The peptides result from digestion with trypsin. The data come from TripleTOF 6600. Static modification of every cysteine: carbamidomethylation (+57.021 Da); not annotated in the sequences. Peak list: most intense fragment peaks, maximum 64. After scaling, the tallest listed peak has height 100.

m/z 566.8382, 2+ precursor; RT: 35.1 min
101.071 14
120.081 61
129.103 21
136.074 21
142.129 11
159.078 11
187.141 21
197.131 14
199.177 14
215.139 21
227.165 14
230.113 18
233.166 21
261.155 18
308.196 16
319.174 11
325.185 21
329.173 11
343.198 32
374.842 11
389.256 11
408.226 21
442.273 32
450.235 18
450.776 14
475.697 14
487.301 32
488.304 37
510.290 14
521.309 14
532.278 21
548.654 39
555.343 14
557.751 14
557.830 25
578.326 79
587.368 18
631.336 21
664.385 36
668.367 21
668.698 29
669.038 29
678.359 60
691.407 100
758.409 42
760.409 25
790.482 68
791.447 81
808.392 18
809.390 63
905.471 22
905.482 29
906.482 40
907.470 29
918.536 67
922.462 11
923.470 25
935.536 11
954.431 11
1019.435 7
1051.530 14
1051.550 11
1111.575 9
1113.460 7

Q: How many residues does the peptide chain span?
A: The peptide is 10 residues long.

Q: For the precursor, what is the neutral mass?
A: A neutral mass of 1131.662 Da follows from (m/z − 1.00728) × 2.

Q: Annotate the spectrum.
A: [(101.071, "imm. Q"), (120.081, "imm. F"), (129.103, "y1-H2O"), (187.141, "a2"), (197.131, "b2-H2O"), (215.139, "b2"), (261.155, "y2"), (325.185, "b3-H2O"), (343.198, "b3"), (408.226, "y3"), (442.273, "b4"), (510.290, "y9²⁺"), (521.309, "y4"), (555.343, "b5"), (557.830, "prec-H2O²⁺"), (578.326, "y5"), (691.407, "y6"), (790.482, "y7"), (918.536, "y8")]

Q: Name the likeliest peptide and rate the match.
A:
#1 LTQVLGIFNK: 99%

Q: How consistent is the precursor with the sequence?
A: The calculated m/z comes out at 566.8399, for an error of -3.0 ppm.

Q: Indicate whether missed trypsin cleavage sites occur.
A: Zero missed sites.